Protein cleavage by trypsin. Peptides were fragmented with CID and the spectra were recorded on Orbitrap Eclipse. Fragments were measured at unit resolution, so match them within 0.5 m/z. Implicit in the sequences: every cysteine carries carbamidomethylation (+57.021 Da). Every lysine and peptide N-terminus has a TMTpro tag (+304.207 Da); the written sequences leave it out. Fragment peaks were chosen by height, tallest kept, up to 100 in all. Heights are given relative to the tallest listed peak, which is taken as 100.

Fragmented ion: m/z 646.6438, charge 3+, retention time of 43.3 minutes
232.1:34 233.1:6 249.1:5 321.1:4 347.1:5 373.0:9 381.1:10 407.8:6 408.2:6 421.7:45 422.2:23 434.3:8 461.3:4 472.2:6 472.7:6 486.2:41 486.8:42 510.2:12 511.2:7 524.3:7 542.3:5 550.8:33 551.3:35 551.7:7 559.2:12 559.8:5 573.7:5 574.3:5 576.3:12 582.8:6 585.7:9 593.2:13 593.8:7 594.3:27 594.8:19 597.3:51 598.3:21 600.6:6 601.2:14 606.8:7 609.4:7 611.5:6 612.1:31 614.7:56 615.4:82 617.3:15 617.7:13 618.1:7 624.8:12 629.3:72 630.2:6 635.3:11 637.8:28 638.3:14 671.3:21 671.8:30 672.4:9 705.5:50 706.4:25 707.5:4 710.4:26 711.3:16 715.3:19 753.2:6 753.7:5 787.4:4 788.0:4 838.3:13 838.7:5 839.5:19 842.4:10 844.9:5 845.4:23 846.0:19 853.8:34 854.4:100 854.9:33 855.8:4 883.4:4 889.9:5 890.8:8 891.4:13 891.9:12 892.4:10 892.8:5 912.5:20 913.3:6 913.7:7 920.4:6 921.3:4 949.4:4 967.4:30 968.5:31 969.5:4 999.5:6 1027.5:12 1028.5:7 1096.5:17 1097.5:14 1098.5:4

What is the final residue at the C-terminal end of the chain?
Arginine, R.

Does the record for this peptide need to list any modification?
Negative.

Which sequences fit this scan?
EAAEHEEQISYDGR
ID confidence: very high, 99%

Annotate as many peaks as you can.
* 854.4 = b12²⁺
* 614.7 = b8²⁺
* 597.3 = y5
* 705.5 = b4
* 421.7 = b5²⁺
* 486.2 = b6²⁺
* 551.3 = b7²⁺
* 232.1 = y2
* 967.4 = y8
* 710.4 = y6
* 706.4 = b4 iso1
* 598.3 = y5 iso1
* 671.3 = b9²⁺
* 715.3 = b10²⁺
* 1096.5 = y9
* 617.3 = y10²⁺
* 1097.5 = y9 iso1
* 838.3 = y7
* 576.3 = b3
* 510.2 = y4
* 842.4 = b5
* 434.3 = b1
* 347.1 = y3

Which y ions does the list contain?
y2, y3, y4, y5, y6, y7, y8, y9 and y10.

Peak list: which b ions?
b1, b3, b4, b5, b6, b7, b8, b9, b10 and b12.

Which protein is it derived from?
Nitroreductase family protein (KY5_5684c, A0A291QGH0), residues 98 to 111.

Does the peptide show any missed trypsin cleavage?
None present.